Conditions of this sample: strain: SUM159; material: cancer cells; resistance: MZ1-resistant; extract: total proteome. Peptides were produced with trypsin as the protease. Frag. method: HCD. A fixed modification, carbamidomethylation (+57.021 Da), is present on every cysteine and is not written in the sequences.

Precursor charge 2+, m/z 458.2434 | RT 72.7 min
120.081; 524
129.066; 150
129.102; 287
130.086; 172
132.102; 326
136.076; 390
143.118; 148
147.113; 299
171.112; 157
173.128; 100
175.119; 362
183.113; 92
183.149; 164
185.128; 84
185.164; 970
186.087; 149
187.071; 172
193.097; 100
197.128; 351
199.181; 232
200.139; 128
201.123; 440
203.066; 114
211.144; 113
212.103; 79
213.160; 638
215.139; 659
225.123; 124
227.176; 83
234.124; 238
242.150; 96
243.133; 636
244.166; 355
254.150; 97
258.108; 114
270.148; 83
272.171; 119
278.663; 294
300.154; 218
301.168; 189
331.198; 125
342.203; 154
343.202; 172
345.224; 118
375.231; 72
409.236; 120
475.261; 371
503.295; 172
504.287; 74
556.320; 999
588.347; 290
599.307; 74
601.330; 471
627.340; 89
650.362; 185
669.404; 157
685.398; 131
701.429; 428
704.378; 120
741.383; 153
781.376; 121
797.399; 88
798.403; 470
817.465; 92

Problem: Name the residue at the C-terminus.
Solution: Residue: leucine or isoleucine (L/I).

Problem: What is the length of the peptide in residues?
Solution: 9 amino acid residues.

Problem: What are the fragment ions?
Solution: y1 132.102, a2 185.164, b2 213.160, y2-H2O 242.150, y2-NH3 243.133, int EAG 258.108, y3-NH3 300.154, b3 342.203, b6 599.307, y8-H2O 798.403

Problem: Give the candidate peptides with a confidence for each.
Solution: VLEAGEGQL
Reliability: fairly confident, 90%

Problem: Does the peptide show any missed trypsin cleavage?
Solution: None present.